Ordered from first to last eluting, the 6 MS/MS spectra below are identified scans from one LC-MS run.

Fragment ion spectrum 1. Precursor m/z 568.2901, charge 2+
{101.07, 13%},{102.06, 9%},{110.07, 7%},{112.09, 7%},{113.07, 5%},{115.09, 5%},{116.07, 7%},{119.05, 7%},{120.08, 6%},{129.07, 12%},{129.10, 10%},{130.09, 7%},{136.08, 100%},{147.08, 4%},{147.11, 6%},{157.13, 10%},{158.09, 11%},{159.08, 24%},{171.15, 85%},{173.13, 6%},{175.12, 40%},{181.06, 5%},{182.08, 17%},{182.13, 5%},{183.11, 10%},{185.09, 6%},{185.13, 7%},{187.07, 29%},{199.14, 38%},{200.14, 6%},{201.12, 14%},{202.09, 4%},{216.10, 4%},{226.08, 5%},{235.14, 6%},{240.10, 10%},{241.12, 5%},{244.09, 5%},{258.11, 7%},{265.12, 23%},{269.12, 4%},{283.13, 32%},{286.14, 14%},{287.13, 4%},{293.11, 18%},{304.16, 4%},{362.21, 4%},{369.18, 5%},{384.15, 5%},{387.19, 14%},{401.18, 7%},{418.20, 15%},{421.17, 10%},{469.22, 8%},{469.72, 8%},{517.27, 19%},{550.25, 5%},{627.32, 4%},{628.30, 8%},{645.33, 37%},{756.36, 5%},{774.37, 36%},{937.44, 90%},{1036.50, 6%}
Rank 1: VVYEQVNER [99%]
Mods: none
Mass error: -1.1 ppm
Taxon: Brugia malayi
Residues whose order the peaks leave open: none
Identified fragments:
ion	m/z
Imm-Y	136.08
y7	937.44
a2	171.15
y1	175.12
b2	199.14
y5	645.33
y6	774.37
YE-CO internal	265.12
y4	517.27
YE internal	293.11
y3	418.20
Imm-Q	101.07
y1-NH3	158.09
YEQ internal	421.17
EQ-H2O internal	240.10
Imm-E	102.06
y7(2+) 13C	469.72
y7(2+)	469.22
y5-NH3	628.30
y3-NH3	401.18
Imm-R-NH3	112.09
EQ internal	258.11
y8	1036.50
NE internal	244.09
y6-H2O	756.36
NE-H2O internal	226.08
y2-NH3	287.13
y2	304.16
b3	362.21
NE-CO internal	216.10
y5-H2O	627.32

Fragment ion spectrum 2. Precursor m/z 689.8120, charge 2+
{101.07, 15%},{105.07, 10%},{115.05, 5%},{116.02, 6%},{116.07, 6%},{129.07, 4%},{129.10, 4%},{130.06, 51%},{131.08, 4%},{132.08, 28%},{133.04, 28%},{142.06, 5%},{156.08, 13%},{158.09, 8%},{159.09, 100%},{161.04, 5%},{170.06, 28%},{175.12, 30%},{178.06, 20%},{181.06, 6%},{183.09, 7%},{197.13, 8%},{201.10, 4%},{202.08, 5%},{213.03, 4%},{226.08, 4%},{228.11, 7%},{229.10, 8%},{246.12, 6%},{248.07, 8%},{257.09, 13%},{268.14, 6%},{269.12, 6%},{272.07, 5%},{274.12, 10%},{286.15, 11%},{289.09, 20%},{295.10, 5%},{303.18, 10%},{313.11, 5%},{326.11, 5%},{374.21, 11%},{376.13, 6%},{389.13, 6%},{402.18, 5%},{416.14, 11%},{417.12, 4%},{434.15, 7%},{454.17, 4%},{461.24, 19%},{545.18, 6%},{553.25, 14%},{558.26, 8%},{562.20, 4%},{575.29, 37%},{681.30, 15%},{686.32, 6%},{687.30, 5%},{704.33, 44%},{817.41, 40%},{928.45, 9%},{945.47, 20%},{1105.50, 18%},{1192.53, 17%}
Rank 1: WSC(+57.02)QLENSAQR [99%]
Mods: carbamidomethylation on C3
Mass error: -0.1 ppm
Residues whose order the peaks leave open: none
Identified fragments:
ion	m/z
Imm-W	159.09
y6	704.33
y7	817.41
y5	575.29
y1	175.12
Imm-C(cam)	133.04
y8	945.47
C(+57.02)Q internal	289.09
y4	461.24
y9	1105.50
y10	1192.53
p-NH3(2+)	681.30
Imm-Q	101.07
y9(2+)	553.25
b3-H2O	416.14
y3	374.21
y2-NH3	286.15
y2	303.18
b2	274.12
y8-NH3	928.45
SC(+57.02) internal	248.07
y5-NH3	558.26
y1-NH3	158.09
b3	434.15
a2	246.12
b4-NH3	545.18
SC(+57.02)Q internal	376.13
y6-H2O	686.32
y6-NH3	687.30
NS internal	202.08
C(+57.02)QL internal	402.18
b4	562.20

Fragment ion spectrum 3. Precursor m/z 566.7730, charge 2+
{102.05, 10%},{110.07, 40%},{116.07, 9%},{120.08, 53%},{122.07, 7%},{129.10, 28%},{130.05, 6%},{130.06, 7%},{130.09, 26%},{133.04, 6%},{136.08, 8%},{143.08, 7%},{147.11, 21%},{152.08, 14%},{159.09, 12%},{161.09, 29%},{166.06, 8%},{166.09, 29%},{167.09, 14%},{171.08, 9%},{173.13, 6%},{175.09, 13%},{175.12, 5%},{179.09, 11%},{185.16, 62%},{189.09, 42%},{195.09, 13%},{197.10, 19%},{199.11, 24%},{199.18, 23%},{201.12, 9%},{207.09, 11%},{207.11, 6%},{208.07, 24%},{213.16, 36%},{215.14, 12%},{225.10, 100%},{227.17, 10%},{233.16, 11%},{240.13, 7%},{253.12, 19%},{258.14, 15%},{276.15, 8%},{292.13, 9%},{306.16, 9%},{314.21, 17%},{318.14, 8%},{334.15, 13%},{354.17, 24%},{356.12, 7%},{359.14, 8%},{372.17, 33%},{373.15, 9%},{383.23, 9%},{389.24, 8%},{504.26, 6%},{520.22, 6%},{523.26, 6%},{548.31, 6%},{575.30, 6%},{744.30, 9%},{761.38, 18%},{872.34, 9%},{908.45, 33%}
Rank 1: SHFWADIEK [99%]
Mods: none
Mass error: -3.1 ppm
Taxon: Brugia malayi
Residues whose order the peaks leave open: none
Identified fragments:
ion	m/z
b2	225.10
Imm-F	120.08
Imm-H	110.07
b3	372.17
y7	908.45
y1-H2O	129.10
y1-NH3	130.09
y1	147.11
a2	197.10
y6	761.38
y2-H2O	258.14
Imm-W	159.09
b2-H2O	207.09
Imm-E	102.05
WAD internal	373.15
b6	744.30
y2	276.15
y3	389.24
FWAD internal	520.22
y5	575.30
y8(2+)	523.26
y4	504.26

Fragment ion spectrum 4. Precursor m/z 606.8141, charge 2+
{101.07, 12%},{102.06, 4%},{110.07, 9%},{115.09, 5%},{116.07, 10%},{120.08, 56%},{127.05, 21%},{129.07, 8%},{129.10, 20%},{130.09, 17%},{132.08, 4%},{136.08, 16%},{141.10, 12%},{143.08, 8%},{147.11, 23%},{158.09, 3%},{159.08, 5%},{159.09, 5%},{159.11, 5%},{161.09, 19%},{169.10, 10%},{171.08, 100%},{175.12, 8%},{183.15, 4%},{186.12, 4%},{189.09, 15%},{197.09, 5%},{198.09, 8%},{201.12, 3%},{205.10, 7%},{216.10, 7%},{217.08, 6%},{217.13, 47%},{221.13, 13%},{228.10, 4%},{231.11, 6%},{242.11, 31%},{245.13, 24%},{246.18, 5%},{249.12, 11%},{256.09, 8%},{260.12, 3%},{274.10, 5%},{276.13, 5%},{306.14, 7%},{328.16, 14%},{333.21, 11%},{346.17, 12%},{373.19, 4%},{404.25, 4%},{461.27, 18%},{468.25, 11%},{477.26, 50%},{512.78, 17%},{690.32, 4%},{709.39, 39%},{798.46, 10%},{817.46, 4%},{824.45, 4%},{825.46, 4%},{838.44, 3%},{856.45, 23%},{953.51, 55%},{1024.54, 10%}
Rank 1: TSAPFTFGASVK [99%]
Mods: none
Mass error: -4.1 ppm
Residues whose order the peaks leave open: T1-S2, T6-F7
Identified fragments:
ion	m/z
b2-H2O	171.08
Imm-F	120.08
y9	953.51
y9(2+)	477.26
PF-CO internal	217.13
y7	709.39
b3-H2O	242.11
PF internal	245.13
y1	147.11
y8	856.45
y1-H2O	129.10
a2	161.09
y5	461.27
y10(2+)	512.78
y1-NH3	130.09
b2	189.09
PFT-H2O internal	328.16
FT-CO internal	221.13
GA-CO internal	101.07
PFT internal	346.17
AP-CO internal	141.10
FT internal	249.12
y3	333.21
y9-H2O(2+)	468.25
y10	1024.54
AP internal	169.10
GA internal	129.07
GAS-H2O internal	198.09
FG internal	205.10
TFG internal	306.14
GAS internal	216.10
FT-H2O internal	231.11
FGA internal	276.13
y2	246.18
SA internal	159.08
y4	404.25
y8-H2O	838.44
b3	260.12

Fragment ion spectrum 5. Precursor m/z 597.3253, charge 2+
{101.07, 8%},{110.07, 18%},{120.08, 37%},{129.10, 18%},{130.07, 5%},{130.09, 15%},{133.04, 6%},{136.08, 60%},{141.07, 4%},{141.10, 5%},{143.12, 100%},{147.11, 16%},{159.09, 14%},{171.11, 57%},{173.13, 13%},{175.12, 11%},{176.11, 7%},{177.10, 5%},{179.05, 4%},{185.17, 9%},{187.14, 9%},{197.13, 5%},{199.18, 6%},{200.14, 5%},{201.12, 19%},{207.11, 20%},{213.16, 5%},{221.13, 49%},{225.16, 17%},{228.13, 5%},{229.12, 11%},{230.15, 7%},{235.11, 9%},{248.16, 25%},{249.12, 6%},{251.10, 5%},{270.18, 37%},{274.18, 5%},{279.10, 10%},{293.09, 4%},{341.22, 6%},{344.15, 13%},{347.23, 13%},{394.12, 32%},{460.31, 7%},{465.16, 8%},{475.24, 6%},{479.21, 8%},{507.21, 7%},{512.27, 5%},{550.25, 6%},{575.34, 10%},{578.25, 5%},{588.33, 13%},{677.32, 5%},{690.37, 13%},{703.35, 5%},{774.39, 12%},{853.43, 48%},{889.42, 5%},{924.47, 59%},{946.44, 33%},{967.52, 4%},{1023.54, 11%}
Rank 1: GLVAYDDLVTK [99%]
Mods: none
Mass error: +1.8 ppm
Taxon: Brugia malayi
Residues whose order the peaks leave open: G1-L2
Identified fragments:
ion	m/z
a2	143.12
Imm-Y	136.08
y8	924.47
b2	171.11
y7	853.43
b3	270.18
YDD internal	394.12
y2	248.16
AY-CO internal	207.11
VT internal	201.12
y1-H2O	129.10
y1	147.11
y1-NH3	130.09
y3	347.23
y6	690.37
VT-CO internal	173.13
DDL internal	344.15
y9	1023.54
DL internal	229.12
YD internal	279.10
y5	575.34
LV-CO internal	185.17
AY internal	235.11
AYDD internal	465.16
y4	460.31
YDDL internal	507.21
y2-H2O	230.15
b4	341.22
LV internal	213.16
y9(2+)	512.27
YD-CO internal	251.10

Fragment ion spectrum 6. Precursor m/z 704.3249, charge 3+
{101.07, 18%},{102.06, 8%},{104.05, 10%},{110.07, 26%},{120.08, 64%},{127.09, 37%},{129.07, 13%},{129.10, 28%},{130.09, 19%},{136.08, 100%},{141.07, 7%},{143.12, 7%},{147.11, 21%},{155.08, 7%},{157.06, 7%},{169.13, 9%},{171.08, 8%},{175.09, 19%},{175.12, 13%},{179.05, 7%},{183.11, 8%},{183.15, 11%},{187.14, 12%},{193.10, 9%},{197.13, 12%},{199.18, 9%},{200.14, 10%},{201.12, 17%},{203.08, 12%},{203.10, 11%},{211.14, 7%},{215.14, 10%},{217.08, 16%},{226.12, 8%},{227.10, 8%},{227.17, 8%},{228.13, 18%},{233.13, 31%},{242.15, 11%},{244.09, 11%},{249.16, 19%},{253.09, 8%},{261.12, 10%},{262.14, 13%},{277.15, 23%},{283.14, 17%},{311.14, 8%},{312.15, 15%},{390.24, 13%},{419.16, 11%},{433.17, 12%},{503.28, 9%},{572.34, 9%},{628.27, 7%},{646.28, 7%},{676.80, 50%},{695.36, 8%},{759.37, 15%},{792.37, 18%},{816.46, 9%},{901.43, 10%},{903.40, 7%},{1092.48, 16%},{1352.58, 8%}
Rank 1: AMDTLNIPYGDQSSDLQDK [99%]
Mods: none
Mass error: +0.2 ppm
Taxon: Brugia malayi
Residues whose order the peaks leave open: A1-M2, D3-T4, L5-N6, G10-Q12, S13-D15, L16-Q17
Identified fragments:
ion	m/z
Imm-Y	136.08
y12(2+)	676.80
y1-H2O	129.10
y1	147.11
y1-NH3	130.09
a2	175.09
Imm-Q	101.07
y7	792.37
y10	1092.48
b7	759.37
y2	262.14
PYGD internal	433.17
b2	203.08
b4	419.16
Imm-M	104.05
y4	503.28
y12	1352.58
b6	646.28
y8-NH3	903.40
y11(2+)	628.27

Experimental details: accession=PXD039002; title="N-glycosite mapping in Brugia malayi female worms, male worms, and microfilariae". Sample source (organism): Brugia malayi. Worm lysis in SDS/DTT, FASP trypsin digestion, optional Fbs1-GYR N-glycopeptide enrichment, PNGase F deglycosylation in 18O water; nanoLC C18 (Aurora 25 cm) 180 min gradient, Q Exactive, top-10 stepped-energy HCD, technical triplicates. The peptides result from digestion with trypsin. Setup: Q Exactive, HCD.